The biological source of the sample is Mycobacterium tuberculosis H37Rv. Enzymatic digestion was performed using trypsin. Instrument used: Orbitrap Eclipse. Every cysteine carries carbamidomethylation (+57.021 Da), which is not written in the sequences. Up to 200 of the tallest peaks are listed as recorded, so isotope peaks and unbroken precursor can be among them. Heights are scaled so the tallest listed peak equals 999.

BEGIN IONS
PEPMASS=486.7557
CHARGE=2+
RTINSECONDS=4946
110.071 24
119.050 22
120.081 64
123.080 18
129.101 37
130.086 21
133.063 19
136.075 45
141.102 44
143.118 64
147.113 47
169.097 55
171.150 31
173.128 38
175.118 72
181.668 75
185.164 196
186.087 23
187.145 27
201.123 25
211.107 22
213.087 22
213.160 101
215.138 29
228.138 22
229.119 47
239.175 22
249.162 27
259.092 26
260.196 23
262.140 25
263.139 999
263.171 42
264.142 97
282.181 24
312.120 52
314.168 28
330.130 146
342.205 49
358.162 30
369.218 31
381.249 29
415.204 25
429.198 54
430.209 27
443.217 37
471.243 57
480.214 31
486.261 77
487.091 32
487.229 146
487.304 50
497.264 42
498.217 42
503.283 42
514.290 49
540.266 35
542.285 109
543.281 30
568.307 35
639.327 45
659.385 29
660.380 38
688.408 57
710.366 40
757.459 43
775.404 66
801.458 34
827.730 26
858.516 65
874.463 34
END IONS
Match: LVEEAPAPF
Reliability: 98%
Monoisotopic mass: 971.4964 Da
Mass error: +0.5 ppm
Share of listed intensity explained: 54%
Bond coverage: 6 of 8
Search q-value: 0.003
Source protein: Biotin-dependent acyl-coenzyme A carboxylase alpha3 subunit (accA3, P96890)
Precursor neutral mass: 971.497 Da
Termini: one end was not made by the enzyme
Order taken from the database: L1-V2, P8-F9
Ion assignments:
- 120.081: F immonium
- 141.102: internal AP-CO
- 169.097: internal AP
- 185.164: a2
- 201.123: internal VE-CO
- 211.107: internal VE-H2O
- 213.160: b2
- 229.119: internal VE
- 259.092: internal EE
- 263.139: y2
- 264.142: y2 iso1
- 312.120: internal EEA-H2O
- 330.130: internal EEA
- 342.205: b3
- 358.162: internal VEE
- 429.198: internal VEEA
- 471.243: b4
- 514.290: a5
- 542.285: b5
- 639.327: b6
- 710.366: b7